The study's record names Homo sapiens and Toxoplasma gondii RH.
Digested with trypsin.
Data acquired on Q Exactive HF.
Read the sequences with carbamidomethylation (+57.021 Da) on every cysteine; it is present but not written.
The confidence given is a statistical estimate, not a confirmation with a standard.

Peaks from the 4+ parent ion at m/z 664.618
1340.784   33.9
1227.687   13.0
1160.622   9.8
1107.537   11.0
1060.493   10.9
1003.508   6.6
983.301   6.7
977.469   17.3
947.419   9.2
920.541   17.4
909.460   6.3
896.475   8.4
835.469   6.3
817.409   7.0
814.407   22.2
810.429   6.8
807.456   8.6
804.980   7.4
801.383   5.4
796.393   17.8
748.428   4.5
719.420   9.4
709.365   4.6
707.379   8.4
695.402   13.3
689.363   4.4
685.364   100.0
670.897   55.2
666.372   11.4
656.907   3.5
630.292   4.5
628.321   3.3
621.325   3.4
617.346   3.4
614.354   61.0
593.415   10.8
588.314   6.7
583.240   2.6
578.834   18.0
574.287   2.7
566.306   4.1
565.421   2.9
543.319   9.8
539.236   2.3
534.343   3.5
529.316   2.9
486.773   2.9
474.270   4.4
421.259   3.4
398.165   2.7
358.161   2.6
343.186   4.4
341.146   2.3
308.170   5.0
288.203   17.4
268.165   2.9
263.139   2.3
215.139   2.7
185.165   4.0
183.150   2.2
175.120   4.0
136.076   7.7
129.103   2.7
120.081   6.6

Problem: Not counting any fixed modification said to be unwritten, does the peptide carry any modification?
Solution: Negative.

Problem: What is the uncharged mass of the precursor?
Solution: First m/z − 1.00728, then × 4: 2654.443 Da.

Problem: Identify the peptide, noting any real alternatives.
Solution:
1. IGHILGPFHLAALPIGAYEPNADLR, 99%

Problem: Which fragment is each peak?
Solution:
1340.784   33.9 b13
1227.687   13.0 b12
1160.622   9.8 ?
1107.537   11.0 ?
1060.493   10.9 ?
1003.508   6.6 ?
983.301   6.7 ?
977.469   17.3 y8
947.419   9.2 ?
920.541   17.4 ?
909.460   6.3 ?
896.475   8.4 ?
835.469   6.3 b8
817.409   7.0 ?
814.407   22.2 y7
810.429   6.8 ?
807.456   8.6 ?
804.980   7.4 ?
801.383   5.4 ?
796.393   17.8 y7-H2O
748.428   4.5 ?
719.420   9.4 b14++
709.365   4.6 ?
707.379   8.4 ?
695.402   13.3 ?
689.363   4.4 ?
685.364   100.0 y6
670.897   55.2 b13++
666.372   11.4 ?
656.907   3.5 ?
630.292   4.5 ?
628.321   3.3 ?
621.325   3.4 ?
617.346   3.4 ?
614.354   61.0 b12++
593.415   10.8 ?
588.314   6.7 y5
583.240   2.6 ?
578.834   18.0 b11++
574.287   2.7 ?
566.306   4.1 int. PFHLA
565.421   2.9 ?
543.319   9.8 b10++
539.236   2.3 ?
534.343   3.5 b5
529.316   2.9 ?
486.773   2.9 b9++
474.270   4.4 y4
421.259   3.4 b4
398.165   2.7 int. PNAD
358.161   2.6 ?
343.186   4.4 y6++
341.146   2.3 int. EPN
308.170   5.0 b3
288.203   17.4 y2
268.165   2.9 int. LGP
263.139   2.3 ?
215.139   2.7 ?
185.165   4.0 ?
183.150   2.2 ?
175.120   4.0 y1
136.076   7.7 Y immonium
129.103   2.7 ?
120.081   6.6 F immonium

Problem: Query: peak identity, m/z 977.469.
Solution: m/z 977.469 is due to y8, that is, the last 8 residues (YEPNADLR), charge 1+.